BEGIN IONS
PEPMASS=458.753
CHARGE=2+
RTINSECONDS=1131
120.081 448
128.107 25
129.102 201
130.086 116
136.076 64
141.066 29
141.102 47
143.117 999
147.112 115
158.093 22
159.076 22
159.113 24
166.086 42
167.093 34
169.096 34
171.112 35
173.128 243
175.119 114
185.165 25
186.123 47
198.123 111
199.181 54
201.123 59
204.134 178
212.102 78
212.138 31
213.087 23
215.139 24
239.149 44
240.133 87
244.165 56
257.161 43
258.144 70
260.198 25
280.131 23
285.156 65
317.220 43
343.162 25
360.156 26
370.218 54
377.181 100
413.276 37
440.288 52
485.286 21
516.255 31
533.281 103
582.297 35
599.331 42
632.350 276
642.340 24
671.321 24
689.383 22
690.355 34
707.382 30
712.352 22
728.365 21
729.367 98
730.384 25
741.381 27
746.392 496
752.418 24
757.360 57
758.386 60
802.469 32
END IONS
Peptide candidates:
  (cam)-LNVRPNF (90%)
Formula: C41H65N13O11
Bonds covered: 6 of 6
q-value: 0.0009
Residues the ladder does not order: none
Fragment matches:
120.081	imm F
143.117	a1
166.086	y1
171.112	b1
212.102	int(PN)
257.161	a2
280.131	y2
285.156	b2
360.156	y3-NH3
370.218	int(NVR)
377.181	y3
516.255	y4-NH3
533.281	y4
632.350	y5
729.367	y6-NH3
746.392	y6

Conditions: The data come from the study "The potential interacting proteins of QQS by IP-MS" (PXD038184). The sample is from Arabidopsis thaliana. The sample: material: anthers; time: flower stage 12-15; extract: immunoprecipitate. Cleavage enzyme: trypsin. Fragmentation by HCD; spectra measured on LTQ.